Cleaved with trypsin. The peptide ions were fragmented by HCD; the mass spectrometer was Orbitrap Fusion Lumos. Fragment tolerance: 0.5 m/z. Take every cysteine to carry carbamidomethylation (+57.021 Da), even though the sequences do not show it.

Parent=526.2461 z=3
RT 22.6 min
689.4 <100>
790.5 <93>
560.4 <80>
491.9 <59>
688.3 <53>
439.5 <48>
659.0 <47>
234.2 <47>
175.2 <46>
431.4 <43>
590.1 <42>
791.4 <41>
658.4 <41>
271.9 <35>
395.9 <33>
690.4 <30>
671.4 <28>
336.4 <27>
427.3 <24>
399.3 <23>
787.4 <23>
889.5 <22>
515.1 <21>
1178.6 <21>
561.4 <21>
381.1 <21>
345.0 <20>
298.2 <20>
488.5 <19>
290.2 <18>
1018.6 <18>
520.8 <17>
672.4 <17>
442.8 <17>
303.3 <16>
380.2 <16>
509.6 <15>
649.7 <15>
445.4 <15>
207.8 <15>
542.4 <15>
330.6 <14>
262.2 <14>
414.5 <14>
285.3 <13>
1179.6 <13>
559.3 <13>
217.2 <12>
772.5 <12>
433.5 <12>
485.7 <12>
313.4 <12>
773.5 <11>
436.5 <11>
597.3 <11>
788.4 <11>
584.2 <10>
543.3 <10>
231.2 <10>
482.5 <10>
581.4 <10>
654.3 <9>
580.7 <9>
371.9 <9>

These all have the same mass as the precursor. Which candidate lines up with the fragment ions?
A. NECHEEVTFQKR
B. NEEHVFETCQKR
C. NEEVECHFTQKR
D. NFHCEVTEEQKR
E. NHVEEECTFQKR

D
b and y ions matched to peaks: 4 for A, 4 for B, 4 for C, 20 for D and 4 for E.

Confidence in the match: near certain
Labelled peaks: y1+ at 175.2, a2+ at 234.2, b2+ at 262.2, y2-H2O+ at 285.3, y2+ at 303.3, b3-H2O+ at 381.1, y6++ at 395.9, b3+ at 399.3, y3+ at 431.4, y10+++ at 439.5, y11+++ at 488.5, b8++ or y8++ at 509.6, y4-H2O+ at 542.4, b4+ at 559.3, y4+ at 560.4, y4+ isotope at 561.4, y9++ at 590.1, y10++ at 658.4, y5-H2O+ or b5-NH3+ at 671.4, b5+ at 688.3, y5+ at 689.4, y5+ isotope at 690.4, y6-H2O+ at 772.5, b6+ at 787.4, b6+ isotope at 788.4, y6+ at 790.5, y6+ isotope at 791.4, y7+ at 889.5, y8+ at 1018.6, y9+ at 1178.6, y9+ isotope at 1179.6